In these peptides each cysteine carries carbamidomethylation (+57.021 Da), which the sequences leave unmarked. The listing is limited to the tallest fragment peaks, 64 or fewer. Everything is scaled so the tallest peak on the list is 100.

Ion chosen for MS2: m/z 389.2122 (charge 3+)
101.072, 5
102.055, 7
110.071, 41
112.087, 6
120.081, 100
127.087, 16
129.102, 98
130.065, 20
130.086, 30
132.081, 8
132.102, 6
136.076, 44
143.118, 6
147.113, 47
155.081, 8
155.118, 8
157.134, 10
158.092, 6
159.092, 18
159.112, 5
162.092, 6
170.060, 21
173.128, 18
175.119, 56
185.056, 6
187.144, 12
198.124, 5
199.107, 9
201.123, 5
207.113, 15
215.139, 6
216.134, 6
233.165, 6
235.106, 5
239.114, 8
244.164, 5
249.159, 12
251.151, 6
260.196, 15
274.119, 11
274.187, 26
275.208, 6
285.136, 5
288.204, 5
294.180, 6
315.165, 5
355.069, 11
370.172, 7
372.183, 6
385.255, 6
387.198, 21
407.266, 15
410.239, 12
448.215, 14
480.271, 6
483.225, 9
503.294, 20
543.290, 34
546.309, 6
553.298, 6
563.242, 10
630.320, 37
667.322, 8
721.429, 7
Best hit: DNSKSQVFLK
Probability: 90%
Modifications: none
Molecular formula: C51H84N14O17
Intensity explained: 32%
Cleavages seen: 4 of 9
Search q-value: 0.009
Measured neutral mass: 1164.615 Da
Residues whose order the peaks leave open: D1-K4, S5-V7
Peaks accounted for: y1 (147.113), y2 (260.196), y3 (407.266), y6 (721.429), y1-18 (129.102), y1-17 (130.086), internal SQV (315.165), Q immonium (101.072), F immonium (120.081)

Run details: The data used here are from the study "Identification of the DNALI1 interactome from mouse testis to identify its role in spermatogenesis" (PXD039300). The biological material was derived from Mus musculus. Sample details: material: testis; genotype: wild type; treatment: anti-DNALI1 immunoprecipitation; extract: anti-DNALI1 immunoprecipitate; method: Orbitrap Fusion HCD DDA. The protein sample was treated with trypsin for digestion. The software merged each recognised isotope cluster into one peak at charge 1.